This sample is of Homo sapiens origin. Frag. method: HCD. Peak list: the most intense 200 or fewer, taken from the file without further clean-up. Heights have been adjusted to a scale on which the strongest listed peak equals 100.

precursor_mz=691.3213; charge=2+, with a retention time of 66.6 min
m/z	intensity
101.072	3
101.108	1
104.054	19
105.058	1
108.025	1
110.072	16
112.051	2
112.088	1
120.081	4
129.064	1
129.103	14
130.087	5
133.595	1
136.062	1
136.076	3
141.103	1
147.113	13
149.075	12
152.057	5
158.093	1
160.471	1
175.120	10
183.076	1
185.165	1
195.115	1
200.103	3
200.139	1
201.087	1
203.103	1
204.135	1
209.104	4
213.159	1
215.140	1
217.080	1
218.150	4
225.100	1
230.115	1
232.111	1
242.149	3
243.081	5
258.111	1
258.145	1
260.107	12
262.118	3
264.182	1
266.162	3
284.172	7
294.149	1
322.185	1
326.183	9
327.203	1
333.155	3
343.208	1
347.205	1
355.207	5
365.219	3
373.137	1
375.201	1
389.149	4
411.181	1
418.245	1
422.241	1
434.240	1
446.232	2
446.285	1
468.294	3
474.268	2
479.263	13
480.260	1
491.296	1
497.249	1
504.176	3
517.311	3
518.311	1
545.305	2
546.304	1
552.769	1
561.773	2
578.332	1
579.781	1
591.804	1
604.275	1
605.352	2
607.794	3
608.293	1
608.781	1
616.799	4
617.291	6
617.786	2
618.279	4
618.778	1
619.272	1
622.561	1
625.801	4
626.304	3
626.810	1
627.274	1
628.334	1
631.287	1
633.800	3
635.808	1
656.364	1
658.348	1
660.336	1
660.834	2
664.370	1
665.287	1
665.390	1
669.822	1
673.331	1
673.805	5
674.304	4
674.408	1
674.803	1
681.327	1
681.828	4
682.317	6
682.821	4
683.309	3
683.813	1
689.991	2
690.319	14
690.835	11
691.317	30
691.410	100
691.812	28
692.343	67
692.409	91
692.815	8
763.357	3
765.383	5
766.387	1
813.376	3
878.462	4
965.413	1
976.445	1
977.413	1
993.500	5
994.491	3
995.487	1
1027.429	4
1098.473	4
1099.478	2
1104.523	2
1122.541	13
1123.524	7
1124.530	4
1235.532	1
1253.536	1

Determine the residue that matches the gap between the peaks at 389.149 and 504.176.
Difference 115.027, in line with aspartate (D) (residue mass 115.027).

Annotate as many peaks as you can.
y(1) +K at 147.113, y(2) +H at 284.172, y(3) +A at 355.207, y(4) +I at 468.294, y(5) +H at 605.352, y(6) +C[Carbamidomethyl] at 765.383, y(7) +L at 878.462, y(8) +D at 993.500, y(8)++ at 497.249, y(9) +E at 1122.541, y(9)++ at 561.773, y(10)++ +Q at 625.801, b(2) +MQ at 260.107, b(3) +E at 389.149, b(4) +D at 504.176, b(8) at 1027.429, b(9) +A at 1098.473, b(10) +H at 1235.532, y(1)-H2O at 129.103, y(1)-NH3 at 130.087, y(2)-H2O at 266.162, y(9)-H2O at 1104.523, y(9)-H2O++ at 552.769, y(10)-H2O++ at 616.799, y(10)-NH3++ at 617.291, b(2)-NH3 at 243.081, a(2) at 232.111, prec-H2O++ at 682.317, prec++ at 691.317, int. AH at 209.104, int. QE-CO at 230.115, int. QE at 258.111, int. QED at 373.137, int. LC[Carbamidomethyl]H at 411.181, immonium Q at 101.072, immonium K at 101.108, immonium M at 104.054, immonium H at 110.072, immonium M isotope at 105.058, y(10)++ isotope at 626.304, y(10)++ 2nd isotope at 626.810, prec-H2O++ isotope at 682.821, y(6) isotope at 766.387, b(9) isotope at 1099.478

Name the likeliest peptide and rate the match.
1. MQEDLC[Carbamidomethyl]HIAHK (high)

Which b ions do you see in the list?
b2, b3, b4, b8, b9 and b10.

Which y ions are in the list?
y1, y2, y3, y4, y5, y6, y7, y8, y9 and y10.

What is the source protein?
Oxysterol-binding protein-related protein 3 (OSBPL3, Q9H4L5), residues 332 to 342.

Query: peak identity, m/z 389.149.
The m/z 389.149 peak is b(3), meaning the first 3 residues (MQE), charge 1+.